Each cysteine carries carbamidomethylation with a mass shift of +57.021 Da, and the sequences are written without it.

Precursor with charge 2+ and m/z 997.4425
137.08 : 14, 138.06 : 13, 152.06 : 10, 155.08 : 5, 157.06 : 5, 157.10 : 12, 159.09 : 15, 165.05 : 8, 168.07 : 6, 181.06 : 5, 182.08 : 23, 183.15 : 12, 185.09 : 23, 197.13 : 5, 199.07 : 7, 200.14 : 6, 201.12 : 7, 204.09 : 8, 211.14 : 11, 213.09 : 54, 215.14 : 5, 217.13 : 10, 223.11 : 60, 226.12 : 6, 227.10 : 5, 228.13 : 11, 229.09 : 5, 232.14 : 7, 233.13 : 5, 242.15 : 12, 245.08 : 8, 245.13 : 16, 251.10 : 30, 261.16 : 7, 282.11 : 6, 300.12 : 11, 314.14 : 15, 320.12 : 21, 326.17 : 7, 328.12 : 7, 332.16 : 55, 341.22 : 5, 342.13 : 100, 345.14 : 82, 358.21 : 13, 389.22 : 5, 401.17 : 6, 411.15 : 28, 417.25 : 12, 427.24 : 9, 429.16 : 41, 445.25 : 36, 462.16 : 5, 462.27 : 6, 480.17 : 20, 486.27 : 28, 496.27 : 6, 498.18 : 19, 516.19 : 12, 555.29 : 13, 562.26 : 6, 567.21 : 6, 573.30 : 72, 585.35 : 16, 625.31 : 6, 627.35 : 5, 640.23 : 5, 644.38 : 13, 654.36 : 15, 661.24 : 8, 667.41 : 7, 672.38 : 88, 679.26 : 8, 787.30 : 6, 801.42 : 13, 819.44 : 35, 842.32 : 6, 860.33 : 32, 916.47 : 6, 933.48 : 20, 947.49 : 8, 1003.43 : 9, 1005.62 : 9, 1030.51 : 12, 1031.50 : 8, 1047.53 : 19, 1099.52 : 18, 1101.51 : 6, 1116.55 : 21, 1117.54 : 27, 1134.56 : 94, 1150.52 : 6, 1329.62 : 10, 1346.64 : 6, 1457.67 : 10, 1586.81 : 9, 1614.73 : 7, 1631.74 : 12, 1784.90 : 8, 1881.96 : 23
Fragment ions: 182.08 = y1 +Y, 345.14 = y2 +Y, 860.33 = y7, 185.09 = b2 +SP, 332.16 = b3 +F, 445.25 = b4 +L, 573.30 = b5 +Q, 672.38 = b6 +V, 819.44 = b7 +F, 933.48 = b8 +N, 1047.53 = b9 +N, 1134.56 = b10 +S, 1346.64 = b12 +PD, 842.32 = y7-H2O, 427.24 = b4-H2O, 555.29 = b5-H2O, 654.36 = b6-H2O, 801.42 = b7-H2O, 916.47 = b8-NH3, 1030.51 = b9-NH3, 1116.55 = b10-H2O, 1117.54 = b10-NH3, 1329.62 = b12-NH3, 1457.67 = b13-H2O, 1631.74 = b15-H2O, 157.10 = a2, 417.25 = a4, 644.38 = a6, 200.14 = internal QV-CO, 213.09 = internal PD, 217.13 = internal PF-CO, 223.11 = internal SY-CO, 228.13 = internal QV, 229.09 = internal NN, 242.15 = internal LQ, 245.08 = internal DE, 245.13 = internal PF, 251.10 = internal SY, 261.16 = internal FL, 282.11 = internal SPD-H2O, 300.12 = internal SPD, 341.22 = internal LQV, 342.13 = internal PDE, 358.21 = internal PFL, 389.22 = internal FLQ, 429.16 = internal SPDE, 486.27 = internal PFLQ, 516.19 = internal PDESS
Top hit: SPFLQVFNNSPDESSYY (almost certain)
Modified residues: none
Formula: C91H124N20O31
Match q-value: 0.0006
Neutral mass: 1992.870 Da
Termini: one end was not made by the enzyme

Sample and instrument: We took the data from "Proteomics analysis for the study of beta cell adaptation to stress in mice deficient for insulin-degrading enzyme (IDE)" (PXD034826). Material from Mus musculus was analysed. Experimental condition: strain: NOD; material: pancreatic islets. The protein sample was treated with trypsin for digestion. What were the spectra measured on? timsTOF. Note that fragments of known charge are reported as if singly charged.